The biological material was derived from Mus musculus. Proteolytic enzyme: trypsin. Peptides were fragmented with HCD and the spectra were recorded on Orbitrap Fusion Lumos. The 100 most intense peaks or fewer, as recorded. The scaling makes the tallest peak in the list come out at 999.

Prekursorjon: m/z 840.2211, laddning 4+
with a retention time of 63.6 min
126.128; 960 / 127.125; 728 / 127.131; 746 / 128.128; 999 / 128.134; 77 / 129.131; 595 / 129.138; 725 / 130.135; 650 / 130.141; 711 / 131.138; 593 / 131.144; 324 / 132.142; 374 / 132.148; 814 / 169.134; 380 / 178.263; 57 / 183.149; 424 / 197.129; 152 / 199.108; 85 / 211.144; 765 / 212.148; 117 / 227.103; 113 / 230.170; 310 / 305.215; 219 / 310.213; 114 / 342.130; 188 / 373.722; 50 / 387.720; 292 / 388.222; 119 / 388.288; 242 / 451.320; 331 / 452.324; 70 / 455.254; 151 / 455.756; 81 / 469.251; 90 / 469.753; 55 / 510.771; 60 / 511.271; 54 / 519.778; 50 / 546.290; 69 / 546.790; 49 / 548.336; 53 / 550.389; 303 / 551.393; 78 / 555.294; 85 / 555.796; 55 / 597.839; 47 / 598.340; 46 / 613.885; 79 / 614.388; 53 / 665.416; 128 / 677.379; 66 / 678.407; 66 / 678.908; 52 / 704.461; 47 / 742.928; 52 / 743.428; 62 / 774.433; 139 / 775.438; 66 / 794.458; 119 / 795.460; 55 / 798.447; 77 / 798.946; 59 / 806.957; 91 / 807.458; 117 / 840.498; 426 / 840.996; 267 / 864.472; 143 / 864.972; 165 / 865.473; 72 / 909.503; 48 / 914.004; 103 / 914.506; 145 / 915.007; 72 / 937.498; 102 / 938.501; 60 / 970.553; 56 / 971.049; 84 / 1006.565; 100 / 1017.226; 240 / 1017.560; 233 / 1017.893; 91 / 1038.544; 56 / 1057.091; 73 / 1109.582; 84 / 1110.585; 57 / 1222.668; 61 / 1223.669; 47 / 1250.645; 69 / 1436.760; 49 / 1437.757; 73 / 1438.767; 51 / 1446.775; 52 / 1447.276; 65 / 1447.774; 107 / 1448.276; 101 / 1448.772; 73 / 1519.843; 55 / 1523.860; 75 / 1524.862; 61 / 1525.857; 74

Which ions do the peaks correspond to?
126.128 -> reporter ion; 127.125 -> reporter ion; 127.131 -> reporter ion; 128.128 -> reporter ion; 128.134 -> reporter ion; 129.131 -> reporter ion; 129.138 -> reporter ion; 130.135 -> reporter ion; 130.141 -> reporter ion; 131.138 -> reporter ion; 131.144 -> reporter ion; 132.142 -> reporter ion; 132.148 -> reporter ion; 183.149 -> a2; 211.144 -> b2; 212.148 -> b2 iso1; 305.215 -> intact tag; 310.213 -> b3; 342.130 -> internal PED; 451.320 -> y1; 452.324 -> y1 iso1; 550.389 -> y2; 551.393 -> y2 iso1; 613.885 -> y5²⁺; 614.388 -> y5²⁺ iso1; 665.416 -> y3; 677.379 -> internal EDK[TMTpro]; 678.407 -> y6²⁺; 678.908 -> y6²⁺ iso1; 742.928 -> y7²⁺; 743.428 -> y7²⁺ iso1; 774.433 -> internal PEDK[TMTpro]; 775.438 -> internal PEDK[TMTpro] iso1; 794.458 -> y4; 795.460 -> y4 iso1; 798.447 -> y8-NH3²⁺; 798.946 -> y8-NH3²⁺ iso1; 806.957 -> y8²⁺; 807.458 -> b12-NH3²⁺; 864.472 -> y9²⁺; 864.972 -> y9²⁺ iso1; 865.473 -> y9²⁺ iso2; 914.004 -> y10²⁺; 914.506 -> y10²⁺ iso1; 915.007 -> y10²⁺ iso2; 937.498 -> internal PEDK[TMTpro]Y; 938.501 -> internal PEDK[TMTpro]Y iso1; 970.553 -> y11²⁺; 971.049 -> y11²⁺ iso1; 1038.544 -> internal PEDK[TMTpro]YT

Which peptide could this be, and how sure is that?
IPVPEDK[TMTpro]YTALVDQEEK[TMTpro]EDVK[TMTpro] (secure)

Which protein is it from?
ATP synthase peripheral stalk subunit d, mitochondrial (Atp5pd, Q9DCX2), residues 79 to 99.

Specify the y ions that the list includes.
y1, y2, y3, y4, y5, y6, y7, y8, y9, y10 and y11.

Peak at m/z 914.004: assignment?
At m/z 914.004: y10²⁺, corresponding to the last 10 residues (VDQEEKEDVK), charge 2+.